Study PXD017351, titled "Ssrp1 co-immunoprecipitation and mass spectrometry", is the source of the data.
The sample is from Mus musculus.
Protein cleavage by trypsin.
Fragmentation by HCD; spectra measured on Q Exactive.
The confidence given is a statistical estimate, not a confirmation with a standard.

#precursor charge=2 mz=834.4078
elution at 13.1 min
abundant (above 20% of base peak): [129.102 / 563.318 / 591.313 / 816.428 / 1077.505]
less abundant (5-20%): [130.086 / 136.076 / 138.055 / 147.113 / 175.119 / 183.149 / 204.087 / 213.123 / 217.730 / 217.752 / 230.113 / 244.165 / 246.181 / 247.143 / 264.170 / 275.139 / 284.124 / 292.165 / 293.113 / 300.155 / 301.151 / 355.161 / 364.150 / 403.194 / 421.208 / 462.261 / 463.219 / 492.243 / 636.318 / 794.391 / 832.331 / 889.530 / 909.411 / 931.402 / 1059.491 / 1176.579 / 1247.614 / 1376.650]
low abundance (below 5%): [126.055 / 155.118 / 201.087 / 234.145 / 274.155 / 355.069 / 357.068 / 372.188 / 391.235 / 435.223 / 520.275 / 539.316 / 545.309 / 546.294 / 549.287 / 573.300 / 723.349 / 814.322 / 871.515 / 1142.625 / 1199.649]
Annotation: y1-H2O (129.102), y1-NH3 (130.086), Imm-Y (136.076), y1 (147.113), internal EA (201.087), y2 (246.181), a2 (264.170), b2-H2O (274.155), b2-NH3 (275.139), internal PAD (284.124), b2 (292.165), internal YE (293.113), internal EAV (300.155), internal PADA (355.161), internal YEA (364.150), b3-H2O (403.194), b3 (421.208), y4 (462.261), internal YEAV (463.219), b4 (492.243), y5 (549.287), a5 (563.318), b5-H2O (573.300), b5 (591.313), y6 (636.318), y7 (723.349), y8 (794.391), y9 (909.411), y11-H2O (1059.491), y11 (1077.505), y12 (1176.579), y13 (1247.614), y14 (1376.650)
Matches:
- KYEAVPADASSSSEVK: very high
Modifications: none | Precursor error: -2.4 ppm | From protein: Developmental pluripotency-associated protein 4 (Dppa4, Q8CCG4) | Position in protein: 205-220 | Protein's organism: Mus musculus